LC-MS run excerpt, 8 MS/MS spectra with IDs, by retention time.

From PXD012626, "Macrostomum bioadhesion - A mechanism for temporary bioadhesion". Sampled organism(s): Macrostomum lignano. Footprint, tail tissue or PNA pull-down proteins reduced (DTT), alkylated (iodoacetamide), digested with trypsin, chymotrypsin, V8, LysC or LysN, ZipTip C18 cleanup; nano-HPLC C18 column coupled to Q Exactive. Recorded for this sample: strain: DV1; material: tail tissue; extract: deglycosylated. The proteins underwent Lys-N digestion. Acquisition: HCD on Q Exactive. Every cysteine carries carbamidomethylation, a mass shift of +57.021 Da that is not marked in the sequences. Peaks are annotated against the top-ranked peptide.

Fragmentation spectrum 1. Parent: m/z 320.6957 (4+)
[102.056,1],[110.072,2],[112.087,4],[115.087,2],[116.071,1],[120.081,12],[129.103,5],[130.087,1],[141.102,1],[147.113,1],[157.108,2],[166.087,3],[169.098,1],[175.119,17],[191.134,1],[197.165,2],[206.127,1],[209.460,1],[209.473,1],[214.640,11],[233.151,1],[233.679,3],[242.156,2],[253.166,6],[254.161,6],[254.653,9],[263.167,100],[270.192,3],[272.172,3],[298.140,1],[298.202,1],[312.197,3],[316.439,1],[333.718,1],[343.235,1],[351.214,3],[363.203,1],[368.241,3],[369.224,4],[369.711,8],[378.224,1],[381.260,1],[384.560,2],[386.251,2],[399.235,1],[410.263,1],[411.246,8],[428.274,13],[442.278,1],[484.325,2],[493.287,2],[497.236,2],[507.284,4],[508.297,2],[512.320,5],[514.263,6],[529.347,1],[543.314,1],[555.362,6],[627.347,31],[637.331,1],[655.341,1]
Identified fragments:
  175.119 y1 +R
  428.274 y3 +PR
  214.640 y3^2
  263.167 y4^2 +P
  384.560 y9^3
  378.224 b6^2
  369.224 b9^3 +PPR
  157.108 y1-18
  410.263 y3-18
  411.246 y3-17
  206.127 y3-17^2
  508.297 y4-17
  254.653 y4-17^2
  381.260 b3-17
  191.134 b3-17^2
  312.197 b5-17^2
  369.711 b6-17^2
  316.439 p-17^4
  254.161 internal PR
  270.192 internal IR
  351.214 internal PPR
  399.235 internal RIE
  512.320 internal IRIE
  514.263 internal RIED
  102.056 Imm-E
  112.087 Imm-R-17
Possible identities: {"KIRIEDPPRR": "90%"}
Elemental formula: C55H98N20O15
Calculated monoisotopic mass: 1278.7521 Da
Precursor mass error: +1.3 ppm
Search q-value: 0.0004
Stretches of unproven order: I2-D6, P8-R9

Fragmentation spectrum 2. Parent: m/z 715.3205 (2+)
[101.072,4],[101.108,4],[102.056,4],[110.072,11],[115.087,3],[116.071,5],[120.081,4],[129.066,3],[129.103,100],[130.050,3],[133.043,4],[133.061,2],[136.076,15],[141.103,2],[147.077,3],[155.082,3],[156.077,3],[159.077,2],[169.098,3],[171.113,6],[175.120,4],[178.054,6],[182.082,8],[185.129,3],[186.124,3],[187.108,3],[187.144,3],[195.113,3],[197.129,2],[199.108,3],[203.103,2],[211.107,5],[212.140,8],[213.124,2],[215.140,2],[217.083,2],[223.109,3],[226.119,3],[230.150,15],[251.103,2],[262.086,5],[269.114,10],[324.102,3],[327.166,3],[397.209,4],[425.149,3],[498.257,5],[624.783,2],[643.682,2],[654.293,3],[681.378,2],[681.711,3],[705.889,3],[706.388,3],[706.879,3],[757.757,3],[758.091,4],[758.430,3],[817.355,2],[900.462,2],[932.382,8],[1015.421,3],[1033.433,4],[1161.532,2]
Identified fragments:
  182.082 y1 +Y
  269.114 y2 +S
  397.209 y3 +K
  498.257 y4 +T
  230.150 b2 +KT
  654.293 b5 +TCY
  817.355 b6 +Y
  932.382 b7 +D
  1033.433 b8 +T
  1161.532 b9 +K
  624.783 b10^2 +S
  251.103 y2-18
  212.140 b2-18
  213.124 b2-17
  1015.421 b8-18
  101.108 a1
  425.149 internal TCY
  133.043 Imm-C(cam)
  136.076 Imm-Y
Possible identities: {"KTTCYYDTKSY": "99%"}
Elemental formula: C63H92N14O22S
Calculated monoisotopic mass: 1428.6231 Da
Precursor mass error: +2.3 ppm
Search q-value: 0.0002
Stretches of unproven order: K1-T2, T3-Y5

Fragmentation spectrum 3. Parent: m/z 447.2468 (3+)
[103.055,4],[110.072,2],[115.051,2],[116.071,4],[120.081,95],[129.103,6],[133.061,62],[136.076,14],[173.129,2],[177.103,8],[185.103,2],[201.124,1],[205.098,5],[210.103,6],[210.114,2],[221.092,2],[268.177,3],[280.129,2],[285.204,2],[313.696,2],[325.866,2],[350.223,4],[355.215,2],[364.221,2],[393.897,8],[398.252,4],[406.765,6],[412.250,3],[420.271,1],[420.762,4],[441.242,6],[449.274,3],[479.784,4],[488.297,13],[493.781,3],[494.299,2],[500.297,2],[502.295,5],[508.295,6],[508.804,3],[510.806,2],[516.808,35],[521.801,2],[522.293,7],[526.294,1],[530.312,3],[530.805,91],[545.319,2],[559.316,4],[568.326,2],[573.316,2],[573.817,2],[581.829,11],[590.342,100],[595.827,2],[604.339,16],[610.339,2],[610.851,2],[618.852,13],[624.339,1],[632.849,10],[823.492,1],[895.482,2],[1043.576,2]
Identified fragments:
  133.061 y2 +GG
  280.129 y3 +F
  285.204 b2 +KR
  313.696 b5^2 +QGR
  364.221 b6^2 +T
  420.762 b7^2 +L
  502.295 b8^2 +Y
  530.805 b9^2 +G
  604.339 b10^2 +F
  632.849 b11^2 +G
  115.051 y2-18
  268.177 b2-17
  355.215 b6-18^2
  823.492 b7-17
  412.250 b7-17^2
  493.781 b8-17^2
  1043.576 b9-17
  521.801 b9-18^2
  522.293 b9-17^2
  595.827 b10-17^2
  624.339 b11-17^2
  441.242 p-18^3
  177.103 internal GF-28
  205.098 internal GF
  221.092 internal YG
  120.081 Imm-F
  136.076 Imm-Y
Possible identities: {"KRQGRTLYGFGG": "99%"}
Elemental formula: C59H94N20O16
Calculated monoisotopic mass: 1338.7157 Da
Precursor mass error: +2.2 ppm
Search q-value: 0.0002
Stretches of unproven order: K1-R2, Q3-R5

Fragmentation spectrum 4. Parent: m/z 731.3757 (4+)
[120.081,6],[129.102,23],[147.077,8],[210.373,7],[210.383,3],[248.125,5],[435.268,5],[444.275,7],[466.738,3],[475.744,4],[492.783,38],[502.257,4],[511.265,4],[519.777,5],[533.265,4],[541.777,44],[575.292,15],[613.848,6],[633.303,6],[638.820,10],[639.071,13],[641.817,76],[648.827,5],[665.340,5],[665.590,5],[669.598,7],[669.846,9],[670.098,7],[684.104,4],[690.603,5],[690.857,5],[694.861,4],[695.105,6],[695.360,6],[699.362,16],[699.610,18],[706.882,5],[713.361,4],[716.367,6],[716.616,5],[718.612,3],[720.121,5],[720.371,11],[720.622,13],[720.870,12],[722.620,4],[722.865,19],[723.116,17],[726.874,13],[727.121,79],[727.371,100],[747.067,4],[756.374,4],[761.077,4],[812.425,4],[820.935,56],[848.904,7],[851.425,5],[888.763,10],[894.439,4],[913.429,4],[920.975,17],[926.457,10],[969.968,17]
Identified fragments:
  147.077 y1 +Q
  248.125 y2 +T
  541.777 y8^2
  641.817 y10^2 +AE
  848.904 y14^2
  913.429 y15^2 +E
  969.968 y16^2 +L
  851.425 y21^3
  638.820 y21^4
  894.439 y22^3 +E
  435.268 b7^2
  492.783 b8^2 +D
  613.848 b10^2 +LE
  706.882 b12^2 +GE
  820.935 b14^2 +LD
  920.975 b16^2 +AE
  761.077 b19^3 +QRR
  533.265 y8-17^2
  633.303 y10-17^2
  812.425 b14-17^2
  726.874 p-18^4
  727.121 p-17^4
  639.071 y21^4 13C
  727.371 p-17^4 13C
Possible identities: {"KLESRVRDLEGELDAEQRRHQETQ": "99%"}
Elemental formula: C119H200N42O44
Calculated monoisotopic mass: 2921.4704 Da
Precursor mass error: +1.1 ppm
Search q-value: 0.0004
Stretches of unproven order: K1-L2, S4-R7, G11-E12, L13-D14, A15-E16, Q17-R19, H20-E22

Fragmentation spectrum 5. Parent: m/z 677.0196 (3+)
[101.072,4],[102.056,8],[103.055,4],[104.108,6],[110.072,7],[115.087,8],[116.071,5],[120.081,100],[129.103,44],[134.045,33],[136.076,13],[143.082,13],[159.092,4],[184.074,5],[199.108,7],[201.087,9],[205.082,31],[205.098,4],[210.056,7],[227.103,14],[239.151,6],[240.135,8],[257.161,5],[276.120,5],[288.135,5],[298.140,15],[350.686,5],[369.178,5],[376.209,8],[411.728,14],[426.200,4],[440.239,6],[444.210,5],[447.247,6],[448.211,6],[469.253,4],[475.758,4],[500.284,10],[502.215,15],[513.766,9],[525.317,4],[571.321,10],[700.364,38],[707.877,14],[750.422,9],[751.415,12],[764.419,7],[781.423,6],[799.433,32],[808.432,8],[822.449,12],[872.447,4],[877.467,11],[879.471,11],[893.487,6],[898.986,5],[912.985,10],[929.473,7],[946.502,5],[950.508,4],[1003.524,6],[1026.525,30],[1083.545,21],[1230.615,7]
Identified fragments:
  134.045 y1 +D
  205.082 y2 +A
  276.120 y3 +A
  502.215 y5 +PE
  872.447 y8 +TRI
  929.473 y9 +G
  1026.525 y10 +P
  513.766 y10^2
  1083.545 y11 +G
  1230.615 y12 +F
  257.161 b2 +KQ
  500.284 b5 +SGV
  571.321 b6 +A
  700.364 b7 +E
  350.686 b7^2
  799.433 b8 +V
  946.502 b9 +F
  1003.524 b10 +G
  707.877 b14^2
  764.419 b15^2 +I
  877.467 b17^2 +PE
  912.985 b18^2 +A
  239.151 b2-18
  240.135 b2-17
  781.423 b8-18
  115.087 internal AA-28
  143.082 internal AA
  199.108 internal PE-28
  201.087 internal AE
  205.098 internal FG
  227.103 internal PE
  298.140 internal PEA
  369.178 internal PEAA
  525.317 internal PGTRI
  101.072 Imm-Q
  102.056 Imm-E
  120.081 Imm-F
Possible identities: {"KQSGVAEVFGPGTRIPEAAD": "99%"}
Elemental formula: C88H141N25O30
Calculated monoisotopic mass: 2028.0276 Da
Precursor mass error: +4.6 ppm
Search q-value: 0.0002
Stretches of unproven order: K1-Q2, S3-V5, T13-R14, P16-E17

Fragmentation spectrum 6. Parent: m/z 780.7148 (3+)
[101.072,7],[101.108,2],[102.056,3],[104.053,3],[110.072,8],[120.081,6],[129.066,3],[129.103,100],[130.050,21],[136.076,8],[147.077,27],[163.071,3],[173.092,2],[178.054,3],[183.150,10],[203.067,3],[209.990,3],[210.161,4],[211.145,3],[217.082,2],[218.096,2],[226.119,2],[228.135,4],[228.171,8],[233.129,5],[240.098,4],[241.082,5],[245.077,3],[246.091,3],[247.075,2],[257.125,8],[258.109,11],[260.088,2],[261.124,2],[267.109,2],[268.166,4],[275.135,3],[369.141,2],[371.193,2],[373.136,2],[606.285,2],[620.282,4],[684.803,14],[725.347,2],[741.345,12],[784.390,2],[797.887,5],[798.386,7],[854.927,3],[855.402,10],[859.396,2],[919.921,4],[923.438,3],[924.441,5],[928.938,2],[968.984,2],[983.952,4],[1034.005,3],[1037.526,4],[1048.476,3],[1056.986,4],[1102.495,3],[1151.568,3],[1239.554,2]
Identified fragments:
  147.077 y1 +Q
  275.135 y2 +Q
  1056.986 y17^2
  228.171 b2 +KV
  798.386 b13^2
  854.927 b14^2 +L
  968.984 b16^2 +ID
  129.066 y1-18
  130.050 y1-17
  257.125 y2-18
  258.109 y2-17
  1048.476 y17-17^2
  210.161 b2-18
  211.145 b2-17
  725.347 b12-17^2
  101.108 a1
  373.136 internal DEQ
  101.072 Imm-Q
  102.056 Imm-E
  110.072 Imm-H
  136.076 Imm-Y
Possible identities: {"KVPYPRDTEGWHELIDEQQ": "90%"}
Elemental formula: C104H154N28O34
Calculated monoisotopic mass: 2339.1182 Da
Precursor mass error: +1.9 ppm
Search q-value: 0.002
Stretches of unproven order: K1-V2, P3-E13, I15-D16

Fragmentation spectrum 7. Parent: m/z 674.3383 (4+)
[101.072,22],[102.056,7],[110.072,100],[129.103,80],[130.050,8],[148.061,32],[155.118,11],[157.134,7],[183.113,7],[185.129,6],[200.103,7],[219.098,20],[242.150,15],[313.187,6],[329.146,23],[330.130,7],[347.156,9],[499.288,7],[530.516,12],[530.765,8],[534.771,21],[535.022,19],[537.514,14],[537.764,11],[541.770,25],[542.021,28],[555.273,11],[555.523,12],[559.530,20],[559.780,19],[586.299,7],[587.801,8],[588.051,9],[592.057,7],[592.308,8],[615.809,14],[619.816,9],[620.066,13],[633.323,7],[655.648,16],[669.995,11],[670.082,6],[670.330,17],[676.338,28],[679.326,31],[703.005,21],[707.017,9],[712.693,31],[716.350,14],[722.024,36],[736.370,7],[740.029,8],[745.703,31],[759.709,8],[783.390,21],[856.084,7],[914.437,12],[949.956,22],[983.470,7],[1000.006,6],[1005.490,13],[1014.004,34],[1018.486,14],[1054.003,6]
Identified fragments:
  148.061 y1 +E
  219.098 y2 +A
  347.156 y3 +Q
  856.084 y23^3
  499.288 b5
  586.299 b11^2
  633.323 b17^3
  1014.004 b18^2 +E
  676.338 b18^3
  722.024 b19^3 +H
  745.703 b20^3 +A
  130.050 y1-18
  329.146 y3-18
  330.130 y3-17
  1054.003 y18-18^2
  183.113 b2-17
  1005.490 b18-17^2
  670.082 p-17^4
  313.187 internal ALQ
  101.072 Imm-Q
  102.056 Imm-E
  110.072 Imm-H
  670.330 p-17^4 13C
Possible identities: {"KAALDAQRMADELRAEQEHALQAE": "90%"}
Elemental formula: C111H184N36O40S
Calculated monoisotopic mass: 2693.3191 Da
Precursor mass error: +1.8 ppm
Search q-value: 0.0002
Stretches of unproven order: A2-D5, A6-D11, E12-Q17

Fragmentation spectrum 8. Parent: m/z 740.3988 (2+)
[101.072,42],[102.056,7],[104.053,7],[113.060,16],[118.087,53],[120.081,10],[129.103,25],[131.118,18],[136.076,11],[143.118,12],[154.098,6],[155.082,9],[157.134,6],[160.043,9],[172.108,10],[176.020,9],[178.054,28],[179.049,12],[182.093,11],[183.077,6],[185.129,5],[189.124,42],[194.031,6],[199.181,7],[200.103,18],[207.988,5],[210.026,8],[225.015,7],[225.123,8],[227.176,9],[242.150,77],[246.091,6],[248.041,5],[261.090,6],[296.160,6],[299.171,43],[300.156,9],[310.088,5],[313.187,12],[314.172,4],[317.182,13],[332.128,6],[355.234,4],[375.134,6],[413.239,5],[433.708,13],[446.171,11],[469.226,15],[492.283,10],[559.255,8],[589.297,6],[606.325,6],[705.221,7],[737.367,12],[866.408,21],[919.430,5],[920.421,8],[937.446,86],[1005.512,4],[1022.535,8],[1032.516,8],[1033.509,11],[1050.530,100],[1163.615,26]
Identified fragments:
  118.087 y1 +V
  189.124 y2 +A
  317.182 y3 +Q
  492.283 b4
  606.325 b5 +N
  737.367 b6 +M
  866.408 b7 +E
  433.708 b7^2
  937.446 b8 +A
  469.226 b8^2
  1050.530 b9 +I
  1163.615 b10 +L
  299.171 y3-18
  300.156 y3-17
  413.239 y4-17
  589.297 b5-17
  919.430 b8-18
  920.421 b8-17
  1032.516 b9-18
  1033.509 b9-17
  1022.535 a9
  157.134 internal AI-28
  172.108 internal QA-28
  185.129 internal AI
  199.181 internal IL-28
  200.103 internal QA
  227.176 internal IL
  242.150 internal LQ
  246.091 internal NM
  261.090 internal ME
  296.160 internal EAI-18
  313.187 internal LQA
  314.172 internal EAI
  332.128 internal MEA
  355.234 internal ILQ
  375.134 internal NME
  446.171 internal NMEA
  101.072 Imm-Q
  102.056 Imm-E
  104.053 Imm-M
  136.076 Imm-Y
Possible identities: {"KSYLNMEAILQAV": "99%"}
Elemental formula: C66H110N16O20S
Calculated monoisotopic mass: 1478.7803 Da
Precursor mass error: +1.9 ppm
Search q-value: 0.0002
Stretches of unproven order: K1-L4